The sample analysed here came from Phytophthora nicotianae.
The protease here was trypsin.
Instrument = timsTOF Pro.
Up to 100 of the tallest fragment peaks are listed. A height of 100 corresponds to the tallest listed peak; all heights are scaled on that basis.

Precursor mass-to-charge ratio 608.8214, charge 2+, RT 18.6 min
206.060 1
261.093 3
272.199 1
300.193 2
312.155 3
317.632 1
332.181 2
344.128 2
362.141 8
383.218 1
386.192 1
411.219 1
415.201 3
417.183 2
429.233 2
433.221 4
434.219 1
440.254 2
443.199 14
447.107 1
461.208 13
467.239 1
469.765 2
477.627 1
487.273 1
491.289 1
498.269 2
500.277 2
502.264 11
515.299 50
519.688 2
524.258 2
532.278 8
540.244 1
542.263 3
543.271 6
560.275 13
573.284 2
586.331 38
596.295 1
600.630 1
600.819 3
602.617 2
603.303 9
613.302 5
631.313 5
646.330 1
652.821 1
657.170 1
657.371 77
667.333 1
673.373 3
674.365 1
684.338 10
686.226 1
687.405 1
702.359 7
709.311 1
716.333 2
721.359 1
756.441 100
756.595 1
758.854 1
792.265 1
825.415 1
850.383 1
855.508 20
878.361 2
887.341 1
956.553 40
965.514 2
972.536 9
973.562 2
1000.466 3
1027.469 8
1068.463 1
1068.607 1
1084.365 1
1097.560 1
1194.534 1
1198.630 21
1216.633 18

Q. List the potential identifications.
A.
  METVVAAPVSGR [secure]

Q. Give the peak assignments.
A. b2 = 261.093, int. TVV = 300.193, b3-H2O = 344.128, b3 = 362.141, int. ETVV = 429.233, b4-H2O = 443.199, b4 = 461.208, y5-NH3 = 498.269, y5 = 515.299, b5-H2O = 542.263, b5 = 560.275, y6 = 586.331, b6-H2O = 613.302, b6 = 631.313, y7 = 657.371, b7-H2O = 684.338, b7 = 702.359, y8 = 756.441, y9 = 855.508, y10 = 956.553, prec = 1216.633